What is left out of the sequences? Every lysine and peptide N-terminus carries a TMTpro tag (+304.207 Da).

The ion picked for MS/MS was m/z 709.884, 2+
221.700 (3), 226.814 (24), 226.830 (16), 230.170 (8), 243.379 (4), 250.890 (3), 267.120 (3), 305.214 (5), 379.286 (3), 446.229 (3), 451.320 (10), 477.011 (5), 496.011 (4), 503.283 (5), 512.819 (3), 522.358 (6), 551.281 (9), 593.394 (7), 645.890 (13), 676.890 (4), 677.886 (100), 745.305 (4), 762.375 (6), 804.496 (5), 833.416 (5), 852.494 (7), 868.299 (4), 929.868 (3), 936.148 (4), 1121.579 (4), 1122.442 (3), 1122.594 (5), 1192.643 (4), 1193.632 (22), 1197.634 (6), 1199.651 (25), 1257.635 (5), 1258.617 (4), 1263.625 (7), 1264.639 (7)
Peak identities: y1 +K 451.320, y2 +A 522.358, y3 +A 593.394, y5 +QM 852.494, b4-CH4SO 762.375, b5-CH4SO 833.416, precursor-CH4SO^2 677.886, tag ion 305.214
Candidate sequences:
  M[Oxidation]DQMAAK [0.50]
  MDQM[Oxidation]AAK [0.40]
Protein match: 3-methylcrotonoyl-CoA carboxylase beta subunit (mccB, Q6MHG5)
Protein's organism: Bdellovibrio bacteriovorus
Observed mass: 1417.753 Da

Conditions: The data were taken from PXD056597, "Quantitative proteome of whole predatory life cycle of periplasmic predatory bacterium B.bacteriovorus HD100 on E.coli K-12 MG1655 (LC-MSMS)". Biological source: Bdellovibrio bacteriovorus HD100. Recorded for this sample: strain: HD100 and K-12 MG1655; material: cell pellet; genotype: wild type; medium: Ca/HEPES buffer. Digestion was done with trypsin. The mass spectrometer was Orbitrap Fusion Lumos.